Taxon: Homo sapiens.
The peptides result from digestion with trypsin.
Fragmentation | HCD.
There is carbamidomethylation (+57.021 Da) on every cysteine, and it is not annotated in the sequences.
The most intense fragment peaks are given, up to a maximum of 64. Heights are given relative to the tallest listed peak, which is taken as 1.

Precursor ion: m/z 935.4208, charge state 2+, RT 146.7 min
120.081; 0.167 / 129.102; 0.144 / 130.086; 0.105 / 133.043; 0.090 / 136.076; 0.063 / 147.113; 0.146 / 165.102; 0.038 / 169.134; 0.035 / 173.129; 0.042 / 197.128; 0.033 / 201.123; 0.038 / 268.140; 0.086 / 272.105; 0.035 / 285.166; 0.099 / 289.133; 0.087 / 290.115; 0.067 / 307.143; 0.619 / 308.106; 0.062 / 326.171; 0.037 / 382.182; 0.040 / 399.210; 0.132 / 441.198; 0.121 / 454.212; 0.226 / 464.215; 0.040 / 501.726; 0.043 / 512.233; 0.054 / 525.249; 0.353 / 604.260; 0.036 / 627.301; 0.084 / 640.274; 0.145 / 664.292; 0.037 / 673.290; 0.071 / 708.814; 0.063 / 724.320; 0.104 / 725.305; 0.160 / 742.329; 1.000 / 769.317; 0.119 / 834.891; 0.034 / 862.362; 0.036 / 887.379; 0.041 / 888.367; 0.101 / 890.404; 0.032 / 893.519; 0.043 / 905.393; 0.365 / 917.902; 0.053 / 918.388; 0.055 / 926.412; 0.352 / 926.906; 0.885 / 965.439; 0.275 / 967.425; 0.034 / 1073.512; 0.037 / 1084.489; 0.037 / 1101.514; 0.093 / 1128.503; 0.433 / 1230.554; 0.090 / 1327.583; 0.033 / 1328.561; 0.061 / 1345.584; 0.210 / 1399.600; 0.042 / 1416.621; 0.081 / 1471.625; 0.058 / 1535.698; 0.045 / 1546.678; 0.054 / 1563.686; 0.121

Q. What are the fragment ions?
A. 147.113: y1 | 307.143: y2 | 454.212: y3 | 525.249: y4 | 640.274: y5 | 769.317: y6 | 965.439: y8 | 1128.503: y9 | 1471.625: y12 | 285.166: b2 | 399.210: b3 | 627.301: b5 | 742.329: b6 | 905.393: b7 | 501.726: b8 2+ | 1101.514: b9 | 1230.554: b10 | 1345.584: b11 | 673.290: b11 2+ | 1416.621: b12 | 708.814: b12 2+ | 1563.686: b13 | 862.362: b14 2+ | 129.102: y1-H2O | 130.086: y1-NH3 | 289.133: y2-H2O | 290.115: y2-NH3 | 268.140: b2-NH3 | 382.182: b3-NH3 | 724.320: b6-H2O | 725.305: b6-NH3 | 887.379: b7-H2O | 888.367: b7-NH3 | 1084.489: b9-NH3 | 1327.583: b11-H2O | 1328.561: b11-NH3 | 664.292: b11-H2O 2+ | 1399.600: b12-NH3 | 1073.512: a9 | 1535.698: a13 | 926.412: p-H2O 2+ | 926.906: p-NH3 2+ | 169.134: internal PV-CO | 197.128: internal PV | 308.106: internal FC | 326.171: internal PVE | 441.198: internal PVED | 512.233: internal PVEDA | 120.081: imm(F) | 133.043: imm(C(cam)) | 136.076: imm(Y)

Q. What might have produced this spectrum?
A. QRNPMDYPVEDAFCK
Confidence in the match: almost certain
Close rivals: n/a

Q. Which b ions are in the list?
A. b2, b3, b5, b6, b7, b8, b9, b10, b11, b12, b13 and b14.

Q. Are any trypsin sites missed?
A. Missed after R2; count 1.

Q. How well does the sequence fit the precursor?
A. That is an error of +4.5 ppm, since the calculated m/z is 935.4166.

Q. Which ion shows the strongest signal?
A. Ion: b6. m/z: 742.329. Corresponds to the first 6 residues (QRNPMD), charge 1+.